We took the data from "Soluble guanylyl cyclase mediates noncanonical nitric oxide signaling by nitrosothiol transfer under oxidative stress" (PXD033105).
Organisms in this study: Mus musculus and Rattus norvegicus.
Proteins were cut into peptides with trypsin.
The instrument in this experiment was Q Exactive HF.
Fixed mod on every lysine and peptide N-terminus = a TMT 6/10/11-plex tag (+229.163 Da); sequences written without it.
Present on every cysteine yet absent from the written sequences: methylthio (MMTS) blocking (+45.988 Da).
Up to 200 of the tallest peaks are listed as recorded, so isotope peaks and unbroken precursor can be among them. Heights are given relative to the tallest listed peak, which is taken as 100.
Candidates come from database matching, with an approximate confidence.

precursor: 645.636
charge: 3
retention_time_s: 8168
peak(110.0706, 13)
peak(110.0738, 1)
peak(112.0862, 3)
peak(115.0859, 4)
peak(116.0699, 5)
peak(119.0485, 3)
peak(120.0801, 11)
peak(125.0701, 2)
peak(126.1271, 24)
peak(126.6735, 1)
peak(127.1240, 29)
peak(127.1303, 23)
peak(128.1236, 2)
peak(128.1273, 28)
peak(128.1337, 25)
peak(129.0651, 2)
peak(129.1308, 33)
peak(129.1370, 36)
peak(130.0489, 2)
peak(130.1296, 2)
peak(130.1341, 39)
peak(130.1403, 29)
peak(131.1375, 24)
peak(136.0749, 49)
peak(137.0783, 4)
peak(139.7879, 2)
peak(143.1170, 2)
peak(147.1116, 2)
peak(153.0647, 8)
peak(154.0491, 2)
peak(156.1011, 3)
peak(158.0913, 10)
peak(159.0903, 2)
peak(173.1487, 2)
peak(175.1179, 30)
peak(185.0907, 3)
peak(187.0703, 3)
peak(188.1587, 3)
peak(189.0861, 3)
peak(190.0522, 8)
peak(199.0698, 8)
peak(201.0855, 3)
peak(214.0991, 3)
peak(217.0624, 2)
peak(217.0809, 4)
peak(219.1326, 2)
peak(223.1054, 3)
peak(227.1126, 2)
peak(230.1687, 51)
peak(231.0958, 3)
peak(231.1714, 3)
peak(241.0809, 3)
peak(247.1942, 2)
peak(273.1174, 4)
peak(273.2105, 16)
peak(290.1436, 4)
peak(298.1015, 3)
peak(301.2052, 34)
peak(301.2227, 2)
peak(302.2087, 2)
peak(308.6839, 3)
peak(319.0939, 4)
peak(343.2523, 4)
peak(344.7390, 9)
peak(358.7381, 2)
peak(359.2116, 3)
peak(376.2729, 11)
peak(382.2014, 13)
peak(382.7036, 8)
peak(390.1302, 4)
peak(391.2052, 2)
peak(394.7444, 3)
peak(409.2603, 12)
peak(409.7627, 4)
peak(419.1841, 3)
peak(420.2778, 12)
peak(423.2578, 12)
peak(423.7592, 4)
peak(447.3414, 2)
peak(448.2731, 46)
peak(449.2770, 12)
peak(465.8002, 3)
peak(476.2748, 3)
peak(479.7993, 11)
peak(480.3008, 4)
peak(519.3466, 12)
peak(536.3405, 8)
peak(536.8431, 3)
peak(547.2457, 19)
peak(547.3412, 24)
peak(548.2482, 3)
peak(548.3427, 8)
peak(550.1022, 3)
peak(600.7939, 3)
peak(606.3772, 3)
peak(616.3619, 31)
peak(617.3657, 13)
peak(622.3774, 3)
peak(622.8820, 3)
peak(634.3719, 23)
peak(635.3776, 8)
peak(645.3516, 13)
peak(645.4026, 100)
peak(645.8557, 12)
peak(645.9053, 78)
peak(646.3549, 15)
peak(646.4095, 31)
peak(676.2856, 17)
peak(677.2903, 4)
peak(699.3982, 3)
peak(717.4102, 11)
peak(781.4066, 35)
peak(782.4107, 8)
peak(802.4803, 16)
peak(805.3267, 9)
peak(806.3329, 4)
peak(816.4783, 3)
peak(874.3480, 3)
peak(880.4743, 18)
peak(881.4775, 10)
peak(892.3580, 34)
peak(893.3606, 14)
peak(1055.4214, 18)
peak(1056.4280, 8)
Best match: AFVSM(ox)VYSEEGAEDR [0.99]
Calculated monoisotopic mass: 1933.8930 Da; Observed mass: 1933.886 Da; Order not shown by the fragments: G11-A12
Peak annotations:
175.1179: y1+
290.1436: y2+
419.1841: y3+
547.2457: y5+
676.2856: y6+
805.3267: y7+
892.3580: y8+
1055.4214: y9+
301.2052: b1+
448.2731: b2+
547.3412: b3+
634.3719: b4+
781.4066: b5+
880.4743: b6+
158.0913: y1-NH3+
273.1174: y2-NH3+
874.3480: y8-H2O+
616.3619: b4-H2O+
717.4102: b5-CH4SO+
816.4783: b6-CH4SO+
273.2105: a1+
420.2778: a2+
519.3466: a3+
606.3772: a4+
129.0651: internal GA
187.0703: internal EG
189.0861: internal SE-CO
199.0698: internal SE-H2O
201.0855: internal AE
217.0809: internal SE
112.0862: imm. R-NH3
120.0801: imm. F
136.0749: imm. Y
230.1687: cleaved tag
126.1271: reporter ion
127.1240: reporter ion
127.1303: reporter ion
128.1236: reporter ion
128.1273: reporter ion
128.1337: reporter ion
129.1308: reporter ion
129.1370: reporter ion
130.1296: reporter ion
130.1341: reporter ion
130.1403: reporter ion
131.1375: reporter ion
137.0783: imm. Y 13C
231.1714: cleaved tag 13C
302.2087: b1+ 13C
449.2770: b2+ 13C
548.2482: y5+ 13C
548.3427: b3+ 13C
617.3657: b4-H2O+ 13C
635.3776: b4+ 13C
677.2903: y6+ 13C
782.4107: b5+ 13C
806.3329: y7+ 13C
881.4775: b6+ 13C
893.3606: y8+ 13C
1056.4280: y9+ 13C